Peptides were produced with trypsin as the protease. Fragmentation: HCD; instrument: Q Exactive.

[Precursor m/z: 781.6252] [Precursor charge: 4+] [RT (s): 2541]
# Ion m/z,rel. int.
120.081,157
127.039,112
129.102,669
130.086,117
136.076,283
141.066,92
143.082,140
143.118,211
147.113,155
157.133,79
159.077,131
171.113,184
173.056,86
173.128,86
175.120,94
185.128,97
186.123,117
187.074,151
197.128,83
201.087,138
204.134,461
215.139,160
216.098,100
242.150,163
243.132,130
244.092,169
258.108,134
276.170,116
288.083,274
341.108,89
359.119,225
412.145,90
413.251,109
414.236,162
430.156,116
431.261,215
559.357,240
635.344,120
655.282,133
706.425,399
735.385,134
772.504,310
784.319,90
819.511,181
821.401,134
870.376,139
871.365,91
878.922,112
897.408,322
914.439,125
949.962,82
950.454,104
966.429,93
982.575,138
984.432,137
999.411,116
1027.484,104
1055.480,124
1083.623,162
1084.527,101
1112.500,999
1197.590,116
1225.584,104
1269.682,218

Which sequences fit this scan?
LEYRGYDSAGLAADGDAEGETYIFKQVGK
How sure: 99%

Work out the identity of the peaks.
1112.500: b10+, 129.102: y1-H2O+, 204.134: y2+, 706.425: y6+, 897.408: b7+, 136.076: Y immonium, 288.083: int. DGD, 559.357: y5+, 359.119: int. ADGD, 1269.682: y11+, 431.261: y4+, 143.118: int. GL-CO, 171.113: int. GL, 819.511: y7+, 244.092: int. ADG, 242.150: int. AGL, 414.236: y4-NH3+, 1083.623: y9+, 215.139: a2+, 120.081: F immonium, 147.113: y1+, 143.082: int. AA, 201.087: int. AE, 982.575: y8+, 984.432: b8+, 821.401: y15++, 258.108: int. AAD, 735.385: y13++, 159.077: int. SA, 243.132: b2+, 914.439: y17++, 1055.480: b9+, 635.344: y11++, 130.086: y1-NH3+, 186.123: y2-H2O+, 276.170: int. FK, 1197.590: a11+, 878.922: y16++, 413.251: y4-H2O+, 1027.484: a9+, 1225.584: b11+, 216.098: int. SAG, 185.128: int. LA, 966.429: b8-H2O+, 141.066: int. SA-H2O, 173.056: int. DG, 949.962: y18++, 157.133: int. LA-CO